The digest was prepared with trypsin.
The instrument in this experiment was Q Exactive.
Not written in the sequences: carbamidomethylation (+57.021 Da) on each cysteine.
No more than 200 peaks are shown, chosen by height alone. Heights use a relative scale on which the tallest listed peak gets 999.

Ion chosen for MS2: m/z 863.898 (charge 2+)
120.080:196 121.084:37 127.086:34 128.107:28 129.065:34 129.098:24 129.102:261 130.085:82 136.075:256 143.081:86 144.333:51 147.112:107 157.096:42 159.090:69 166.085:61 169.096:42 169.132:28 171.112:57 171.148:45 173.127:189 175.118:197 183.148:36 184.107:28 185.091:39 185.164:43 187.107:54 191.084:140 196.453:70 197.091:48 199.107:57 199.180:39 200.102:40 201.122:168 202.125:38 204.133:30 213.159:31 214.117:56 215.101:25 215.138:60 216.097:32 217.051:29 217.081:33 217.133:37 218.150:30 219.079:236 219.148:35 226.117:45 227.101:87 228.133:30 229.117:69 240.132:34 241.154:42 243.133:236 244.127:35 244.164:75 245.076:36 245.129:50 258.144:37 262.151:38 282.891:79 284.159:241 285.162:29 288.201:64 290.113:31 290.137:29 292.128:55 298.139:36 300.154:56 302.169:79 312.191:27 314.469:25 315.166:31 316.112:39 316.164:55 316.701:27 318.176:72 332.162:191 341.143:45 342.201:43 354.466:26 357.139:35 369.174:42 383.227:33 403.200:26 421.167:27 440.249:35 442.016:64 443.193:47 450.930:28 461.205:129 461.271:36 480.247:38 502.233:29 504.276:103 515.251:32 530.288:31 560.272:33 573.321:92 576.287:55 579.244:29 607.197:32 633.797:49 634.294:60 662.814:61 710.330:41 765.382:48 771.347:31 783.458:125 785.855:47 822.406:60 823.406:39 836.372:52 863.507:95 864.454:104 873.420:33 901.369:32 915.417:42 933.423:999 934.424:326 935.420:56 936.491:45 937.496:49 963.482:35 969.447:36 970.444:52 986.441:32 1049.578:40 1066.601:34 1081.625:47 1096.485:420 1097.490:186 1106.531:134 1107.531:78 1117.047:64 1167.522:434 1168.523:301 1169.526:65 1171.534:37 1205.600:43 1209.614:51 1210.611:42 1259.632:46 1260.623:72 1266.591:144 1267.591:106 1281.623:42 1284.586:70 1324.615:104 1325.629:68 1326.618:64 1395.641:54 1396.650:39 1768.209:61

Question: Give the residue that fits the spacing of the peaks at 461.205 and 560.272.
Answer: Measured gap 99.067 versus residue mass 99.068: a match to valine (V).

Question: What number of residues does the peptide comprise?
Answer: Length: 15 residues.

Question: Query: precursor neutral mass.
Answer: 1725.781 Da, found by subtracting 1.00728 from the m/z and multiplying the difference by 2.

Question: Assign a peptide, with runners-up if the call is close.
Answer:
* SMLEVAYPMENGMVR 0.99

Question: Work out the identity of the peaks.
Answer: 175.118 y1 | 576.287 y5 | 836.372 y7 | 933.423 y8 | 1096.485 y9 | 1167.522 y10 | 1266.591 y11 | 633.797 y11++ | 1395.641 y12 | 219.079 b2 | 332.162 b3 | 461.205 b4 | 560.272 b5 | 915.417 y8-H2O | 443.193 b4-H2O | 873.420 b8-H2O | 191.084 a2 | 300.154 internal EVA | 342.201 internal LEV | 136.075 immonium Y | 634.294 y11++ isotope | 934.424 y8 isotope | 935.420 y8 2nd isotope | 1097.490 y9 isotope | 1168.523 y10 isotope | 1169.526 y10 2nd isotope | 1267.591 y11 isotope | 1396.650 y12 isotope

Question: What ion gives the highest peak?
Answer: m/z 933.423 is assigned as y8, that is, the last 8 residues (PMENGMVR), charge 1+.